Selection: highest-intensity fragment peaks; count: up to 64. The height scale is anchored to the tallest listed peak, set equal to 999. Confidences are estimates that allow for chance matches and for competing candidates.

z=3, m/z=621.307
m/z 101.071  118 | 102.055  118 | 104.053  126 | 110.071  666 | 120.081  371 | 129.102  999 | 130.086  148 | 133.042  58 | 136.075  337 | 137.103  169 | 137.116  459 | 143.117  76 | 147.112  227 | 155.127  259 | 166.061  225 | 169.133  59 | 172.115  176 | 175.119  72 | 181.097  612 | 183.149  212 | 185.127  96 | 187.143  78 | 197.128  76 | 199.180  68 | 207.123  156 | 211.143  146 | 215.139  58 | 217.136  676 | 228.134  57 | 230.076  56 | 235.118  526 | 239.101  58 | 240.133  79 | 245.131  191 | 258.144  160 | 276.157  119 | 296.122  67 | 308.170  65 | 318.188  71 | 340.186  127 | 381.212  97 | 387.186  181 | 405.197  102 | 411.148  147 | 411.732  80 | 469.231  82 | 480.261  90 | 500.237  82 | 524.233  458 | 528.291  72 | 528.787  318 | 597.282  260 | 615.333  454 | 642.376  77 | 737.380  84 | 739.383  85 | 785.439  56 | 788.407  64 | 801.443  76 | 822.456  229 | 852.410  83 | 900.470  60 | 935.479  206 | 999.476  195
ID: TKDNFHGYNGIPIEEK
Reliability: probable
Modified residues: none
Matched intensity: 35%
Backbone bonds with an ion: 5 of 15
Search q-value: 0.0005
Protein match: Protein SPT2 homolog (SPTY2D1, Q68D10)
Protein positions: 89-104
Neutral mass: 1860.899 Da
Stretches of unproven order: T1-N9, G10-I11, P12-I13
Interpreted peaks:
m/z 101.071  118 = unassigned | 102.055  118 = imm E | 104.053  126 = unassigned | 110.071  666 = imm H | 120.081  371 = imm F | 129.102  999 = y1-18 | 130.086  148 = y1-17 | 133.042  58 = unassigned | 136.075  337 = imm Y | 137.103  169 = unassigned | 137.116  459 = unassigned | 143.117  76 = unassigned | 147.112  227 = y1 | 155.127  259 = unassigned | 166.061  225 = unassigned | 169.133  59 = unassigned | 172.115  176 = unassigned | 175.119  72 = unassigned | 181.097  612 = unassigned | 183.149  212 = unassigned | 185.127  96 = unassigned | 187.143  78 = unassigned | 197.128  76 = unassigned | 199.180  68 = unassigned | 207.123  156 = unassigned | 211.143  146 = unassigned | 215.139  58 = unassigned | 217.136  676 = unassigned | 228.134  57 = unassigned | 230.076  56 = unassigned | 235.118  526 = unassigned | 239.101  58 = unassigned | 240.133  79 = unassigned | 245.131  191 = unassigned | 258.144  160 = y2-18 | 276.157  119 = y2 | 296.122  67 = unassigned | 308.170  65 = y5(2+) | 318.188  71 = unassigned | 340.186  127 = int. PIE | 381.212  97 = unassigned | 387.186  181 = y3-18 | 405.197  102 = y3 | 411.148  147 = unassigned | 411.732  80 = unassigned | 469.231  82 = int. PIEE | 480.261  90 = unassigned | 500.237  82 = unassigned | 524.233  458 = unassigned | 528.291  72 = unassigned | 528.787  318 = unassigned | 597.282  260 = unassigned | 615.333  454 = y5 | 642.376  77 = unassigned | 737.380  84 = unassigned | 739.383  85 = unassigned | 785.439  56 = y7 | 788.407  64 = unassigned | 801.443  76 = unassigned | 822.456  229 = unassigned | 852.410  83 = unassigned | 900.470  60 = unassigned | 935.479  206 = unassigned | 999.476  195 = unassigned

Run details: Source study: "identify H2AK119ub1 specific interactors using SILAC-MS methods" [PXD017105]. The sample was obtained from Homo sapiens. The sample: strain: HEK293T; material: nuclear extract pull-down; extract: mononucleosome pull-down, in-gel digest; bait: H2AK119ub1 mononucleosome and unmodified H2A mononucleosome mixed. Peptides were produced with trypsin as the protease. How were the spectra acquired? On Q Exactive, using HCD.